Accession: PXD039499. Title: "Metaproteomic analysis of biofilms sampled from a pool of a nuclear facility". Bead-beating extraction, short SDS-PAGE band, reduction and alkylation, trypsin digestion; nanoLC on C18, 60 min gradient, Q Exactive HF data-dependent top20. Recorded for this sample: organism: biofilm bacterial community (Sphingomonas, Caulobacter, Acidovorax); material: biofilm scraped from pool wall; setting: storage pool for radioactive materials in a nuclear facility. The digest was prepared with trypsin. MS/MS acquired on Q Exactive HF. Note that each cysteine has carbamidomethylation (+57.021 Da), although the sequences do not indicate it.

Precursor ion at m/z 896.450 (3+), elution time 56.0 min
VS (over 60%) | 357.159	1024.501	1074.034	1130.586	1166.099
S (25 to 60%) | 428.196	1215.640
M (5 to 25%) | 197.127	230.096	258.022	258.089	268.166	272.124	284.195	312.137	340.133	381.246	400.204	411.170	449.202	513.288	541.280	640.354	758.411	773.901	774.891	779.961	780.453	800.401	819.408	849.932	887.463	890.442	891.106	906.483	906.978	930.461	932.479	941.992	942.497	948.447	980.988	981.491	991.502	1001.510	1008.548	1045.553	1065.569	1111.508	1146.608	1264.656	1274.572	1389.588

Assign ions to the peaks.
int PV 197.13
a2 230.10
b2 258.09
int PVA 268.17
int VAL 284.20
b3 357.16
a4 400.20
b4 428.20
y4 449.20
a5 513.29
b5 541.28
b6 640.35
y13²⁺ 773.90
y7 819.41
precursor-H2O³⁺ 890.44
y16²⁺ 930.46
y8 932.48
y17²⁺ 980.99
y17²⁺+i 981.49
y18²⁺ 1024.50
y9 1045.55
y19²⁺ 1074.03
y20²⁺ 1130.59
y10 1146.61
y21²⁺ 1166.10
y22²⁺ 1215.64

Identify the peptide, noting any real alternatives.
CPVALVSTSPEREDTILVRDPFAD, secure

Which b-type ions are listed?
b2, b3, b4, b5 and b6.

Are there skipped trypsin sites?
Missed sites: 2, after R12 and R19.

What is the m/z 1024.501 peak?
m/z 1024.501 is labelled y18²⁺, which refers to the last 18 residues (STSPEREDTILVRDPFAD), charge 2+.

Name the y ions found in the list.
y4, y7, y8, y9, y10, y13, y16, y17, y18, y19, y20, y21 and y22.